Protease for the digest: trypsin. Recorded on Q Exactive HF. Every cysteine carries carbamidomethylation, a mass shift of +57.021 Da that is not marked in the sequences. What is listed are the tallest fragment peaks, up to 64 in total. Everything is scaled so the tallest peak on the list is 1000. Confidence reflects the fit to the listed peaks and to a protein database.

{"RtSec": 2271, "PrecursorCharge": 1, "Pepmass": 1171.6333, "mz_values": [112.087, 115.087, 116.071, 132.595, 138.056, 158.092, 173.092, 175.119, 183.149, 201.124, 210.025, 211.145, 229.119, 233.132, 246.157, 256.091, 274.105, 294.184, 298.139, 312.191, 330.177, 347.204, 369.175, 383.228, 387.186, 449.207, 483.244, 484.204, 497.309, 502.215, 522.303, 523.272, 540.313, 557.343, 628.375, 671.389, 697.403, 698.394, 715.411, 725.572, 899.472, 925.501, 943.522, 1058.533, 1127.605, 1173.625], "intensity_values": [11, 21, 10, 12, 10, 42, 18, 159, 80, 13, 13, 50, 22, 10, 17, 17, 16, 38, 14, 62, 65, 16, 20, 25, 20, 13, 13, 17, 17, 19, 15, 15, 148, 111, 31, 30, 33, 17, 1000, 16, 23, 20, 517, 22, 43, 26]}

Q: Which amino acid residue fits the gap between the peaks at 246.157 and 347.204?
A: The distance between the peaks is 101.047, which fits the residue mass of threonine (T), 101.048.

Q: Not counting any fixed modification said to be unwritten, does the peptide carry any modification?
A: The answer is no.

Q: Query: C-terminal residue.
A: Arginine, symbol R.

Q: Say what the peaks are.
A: 175.12 is y1 +R; 246.16 is y2 +A; 347.20 is y3 +T; 557.34 is y5 +PI; 628.38 is y6 +A; 715.41 is y7 +S; 943.52 is y9 +ID; 229.12 is b2 +LD; 540.31 is y5-NH3; 697.40 is y7-H2O; 201.12 is a2; 173.09 is int. TA; 183.15 is int. PI-CO; 211.15 is int. PI; 256.09 is int. DSA-H2O; 274.11 is int. DSA; 294.18 is int. PIT-H2O; 312.19 is int. PIT; 383.23 is int. APIT; 387.19 is int. IDSA; 112.09 is immonium R-NH3

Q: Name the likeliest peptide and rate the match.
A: {"LDIDSAPITAR": 0.99}